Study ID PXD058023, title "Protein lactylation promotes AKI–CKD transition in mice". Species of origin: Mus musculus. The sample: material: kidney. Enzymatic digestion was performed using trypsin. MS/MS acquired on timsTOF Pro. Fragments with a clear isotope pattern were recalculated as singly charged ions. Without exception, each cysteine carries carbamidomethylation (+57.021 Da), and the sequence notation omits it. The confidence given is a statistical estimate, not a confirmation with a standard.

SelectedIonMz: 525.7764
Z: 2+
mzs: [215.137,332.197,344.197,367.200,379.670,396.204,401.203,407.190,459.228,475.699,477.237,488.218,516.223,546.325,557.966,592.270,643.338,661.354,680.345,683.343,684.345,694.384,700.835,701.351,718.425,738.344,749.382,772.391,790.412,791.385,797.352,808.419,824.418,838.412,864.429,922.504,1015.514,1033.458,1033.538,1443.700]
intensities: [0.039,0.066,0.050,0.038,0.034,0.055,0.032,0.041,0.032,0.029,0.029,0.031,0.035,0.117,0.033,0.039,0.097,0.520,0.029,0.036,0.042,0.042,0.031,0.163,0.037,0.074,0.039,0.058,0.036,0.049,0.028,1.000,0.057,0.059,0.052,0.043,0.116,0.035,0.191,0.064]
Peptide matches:
1. ELFDK[+86.0368]ANK (0.90)
Elemental formula: C47H75N11O16 | Calculated monoisotopic mass: 1049.5393 Da | Precursor mass error: -1.0 ppm | Bonds covered: 5 of 7 | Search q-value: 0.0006 | Observed mass: 1049.538 Da | Stretches of unproven order: E1-L2, N7-K8
What each peak is:
808.419  y6
661.354  y5
701.351  b5-H2O
546.325  y4
643.338  y5-H2O
332.197  y3
772.391  b6-H2O
396.204  y6-NH3^2
791.385  y6-NH3
215.137  a2
790.412  b6
401.203  int(DK[+86.0368]A)
477.237  int(FDK[+86.0368])